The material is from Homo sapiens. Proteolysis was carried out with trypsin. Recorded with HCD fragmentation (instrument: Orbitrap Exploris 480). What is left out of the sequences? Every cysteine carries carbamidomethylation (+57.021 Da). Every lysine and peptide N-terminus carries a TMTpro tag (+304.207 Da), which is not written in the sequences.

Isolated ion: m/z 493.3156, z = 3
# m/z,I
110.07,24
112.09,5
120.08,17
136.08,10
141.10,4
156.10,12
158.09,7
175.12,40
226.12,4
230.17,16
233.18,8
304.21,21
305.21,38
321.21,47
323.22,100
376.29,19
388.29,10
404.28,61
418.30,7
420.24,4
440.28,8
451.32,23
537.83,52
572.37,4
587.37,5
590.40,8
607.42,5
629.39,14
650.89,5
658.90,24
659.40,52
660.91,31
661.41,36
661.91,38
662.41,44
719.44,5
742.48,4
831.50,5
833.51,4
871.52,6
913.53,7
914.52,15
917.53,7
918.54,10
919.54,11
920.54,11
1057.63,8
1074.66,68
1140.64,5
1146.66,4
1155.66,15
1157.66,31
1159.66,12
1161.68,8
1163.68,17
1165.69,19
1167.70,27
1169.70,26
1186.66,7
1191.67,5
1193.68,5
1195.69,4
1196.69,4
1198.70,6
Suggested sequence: VPAGLEKR
Assignment confidence: 0.99
Formula: C54[13C]14H118N14[15N]4O17; Cleavages seen: 6 of 7; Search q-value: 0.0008; Order not fixed by the main ion series: P2-A3
Peak assignments: {"175.12": "y1", "607.42": "y2", "304.21": "y2 2+", "1074.66": "y7", "537.83": "y7 2+", "404.28": "b1", "572.37": "b3", "629.39": "b4", "742.48": "b5", "871.52": "b6", "158.09": "y1-NH3", "590.40": "y2-NH3", "719.44": "y3-NH3", "1057.63": "y7-NH3", "376.29": "a1", "226.12": "PAG internal", "112.09": "Imm-R-NH3", "305.21": "cleaved tag"}